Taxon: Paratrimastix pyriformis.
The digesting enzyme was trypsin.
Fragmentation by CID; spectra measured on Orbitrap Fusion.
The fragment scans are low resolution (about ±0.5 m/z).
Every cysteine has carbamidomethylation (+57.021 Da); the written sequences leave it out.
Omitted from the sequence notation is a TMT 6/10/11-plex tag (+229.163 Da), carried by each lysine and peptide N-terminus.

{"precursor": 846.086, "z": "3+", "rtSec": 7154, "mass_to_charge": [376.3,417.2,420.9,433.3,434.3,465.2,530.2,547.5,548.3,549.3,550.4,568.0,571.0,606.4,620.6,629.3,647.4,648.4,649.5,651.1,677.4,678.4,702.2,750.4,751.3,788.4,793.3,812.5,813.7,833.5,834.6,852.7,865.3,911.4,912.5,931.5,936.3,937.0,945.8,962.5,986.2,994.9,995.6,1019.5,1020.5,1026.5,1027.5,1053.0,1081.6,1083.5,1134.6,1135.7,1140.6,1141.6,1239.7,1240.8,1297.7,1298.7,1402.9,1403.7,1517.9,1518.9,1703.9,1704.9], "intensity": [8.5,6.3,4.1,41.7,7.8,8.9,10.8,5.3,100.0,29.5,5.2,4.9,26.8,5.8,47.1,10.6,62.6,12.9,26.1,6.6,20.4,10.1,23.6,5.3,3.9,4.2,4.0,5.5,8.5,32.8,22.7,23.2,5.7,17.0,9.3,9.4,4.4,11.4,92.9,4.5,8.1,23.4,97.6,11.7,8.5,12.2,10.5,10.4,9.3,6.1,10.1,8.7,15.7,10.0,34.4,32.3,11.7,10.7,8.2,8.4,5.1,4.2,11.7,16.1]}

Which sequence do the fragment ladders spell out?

The neutral mass of the precursor (m/z 846.086, 3+) is 2535.236 Da.

y series, C-terminal residue first, counted from water plus a proton (19.018):
y1 376.3: +357.3 = K(+229.16)
y2 433.3: +57.0 = G
y3 548.3: +115.0 = D
y4 647.4: +99.1 = V
y5 833.5: +186.1 = W
y6 962.5: +129.0 = E
y7 1019.5: +57.0 = G
y8 1134.6: +115.1 = D
y9 1297.7: +163.1 = Y
Remainder from the last y ion to MH+: 1238.5 = an open gap

In the b series, reading runs from the N-terminus and begins at a proton (1.007):
b? 677.4: +676.4 = an open gap
b? 911.4: +234.0 = maybe A + Y, or F + S, or H + P, or M(+15.99) + S; order not shown
b? 1026.5: +115.1 = D
b? 1083.5: +57.0 = G
b? 1140.6: +57.1 = G
b? 1239.7: +99.1 = V
b? 1703.9: +464.2 = an open gap

That gives <676.4><234.0>DGGVYDGEWVDGK; these steps do not settle the rest.

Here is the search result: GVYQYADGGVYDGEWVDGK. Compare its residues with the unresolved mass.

Gap 676.4 -> [+229.1629]-GVYQ (676.375)
Gap 234.0 -> YA (234.100)
Calculated mass 2535.232 Da; observed 2535.236 Da.

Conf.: 99%
Labelled peaks: 376.3 (y1); 417.2 (y5++); 420.9 (b5++); 433.3 (y2); 434.3 (y2 M+1); 530.2 (y3-H2O); 548.3 (y3); 568.0 (y8++); 571.0 (b9++); 620.6 (b10++); 629.3 (y4-H2O); 647.4 (y4); 648.4 (y4 M+1); 649.5 (y9++); 677.4 (b4); 678.4 (b4 M+1); 702.2 (b11++); 750.4 (b12-H2O++); 812.5 (a5); 813.7 (y13++); 833.5 (y5); 834.6 (y5 M+1); 852.7 (b14++); 911.4 (b6); 912.5 (b6 M+1); 945.8 (b15++); 962.5 (y6); 986.2 (b16-H2O++ or y16-NH3++); 994.9 (b16++ or y16++); 1019.5 (y7); 1020.5 (y7 M+1); 1026.5 (b7); 1053.0 (b17++); 1083.5 (b8); 1134.6 (y8); 1135.7 (y8 M+1); 1140.6 (b9); 1141.6 (b9 M+1); 1239.7 (b10); 1240.8 (b10 M+1); 1297.7 (y9); 1298.7 (y9 M+1); 1703.9 (b14)